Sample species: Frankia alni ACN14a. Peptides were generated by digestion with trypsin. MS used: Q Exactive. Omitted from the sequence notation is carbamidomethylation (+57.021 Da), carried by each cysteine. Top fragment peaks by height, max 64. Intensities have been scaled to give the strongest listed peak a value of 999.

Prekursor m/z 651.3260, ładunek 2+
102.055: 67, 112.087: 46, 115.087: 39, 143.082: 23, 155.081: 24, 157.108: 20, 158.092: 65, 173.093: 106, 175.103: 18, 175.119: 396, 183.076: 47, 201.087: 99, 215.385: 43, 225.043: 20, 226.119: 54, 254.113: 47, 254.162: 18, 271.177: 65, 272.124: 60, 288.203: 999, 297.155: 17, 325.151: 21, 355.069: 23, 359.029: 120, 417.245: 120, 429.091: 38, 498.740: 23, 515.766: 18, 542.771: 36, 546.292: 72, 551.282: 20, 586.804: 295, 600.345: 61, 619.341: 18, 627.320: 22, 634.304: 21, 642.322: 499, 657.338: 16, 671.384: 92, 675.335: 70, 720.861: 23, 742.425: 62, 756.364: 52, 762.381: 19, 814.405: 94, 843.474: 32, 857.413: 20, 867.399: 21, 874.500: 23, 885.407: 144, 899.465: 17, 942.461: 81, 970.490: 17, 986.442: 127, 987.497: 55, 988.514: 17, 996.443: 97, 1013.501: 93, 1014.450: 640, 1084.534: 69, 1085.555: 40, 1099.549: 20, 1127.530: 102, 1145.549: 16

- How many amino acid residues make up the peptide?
  The peptide has 11 residues.

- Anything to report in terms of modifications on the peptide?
  None.

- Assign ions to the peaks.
    102.055 a1
  112.087 imm R-NH3
  115.087 int(AA-CO)
  143.082 int(AA)
  157.108 y1-H2O
  158.092 y1-NH3
  173.093 a2
  175.119 y1
  183.076 b2-H2O
  201.087 b2
  254.113 b3-H2O
  271.177 y2-NH3
  272.124 b3
  288.203 y2
  325.151 b4-H2O
  417.245 y3
  515.766 y8²⁺
  542.771 y9-NH3²⁺
  546.292 y4
  551.282 y9²⁺
  586.804 y10²⁺
  627.320 b6
  642.322 parent-H2O²⁺
  675.335 y5
  756.364 b7
  814.405 y6-NH3
  857.413 a8
  867.399 b8-H2O
  885.407 b8
  942.461 y7-NH3
  996.443 b9-H2O
  1013.501 y8-NH3
  1014.450 b9
  1084.534 y9-NH3
  1127.530 b10

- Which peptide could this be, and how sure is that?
  #1 EAAAQREEEIR | 99%

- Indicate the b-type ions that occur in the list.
  b2, b3, b6, b7, b8, b9 and b10.

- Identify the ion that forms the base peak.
  The signal at m/z 288.203 corresponds to y2, namely the last 2 residues (IR), charge 1+.

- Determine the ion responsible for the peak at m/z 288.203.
  The peak at m/z 288.203 comes from y2, that is, the last 2 residues (IR), charge 1+.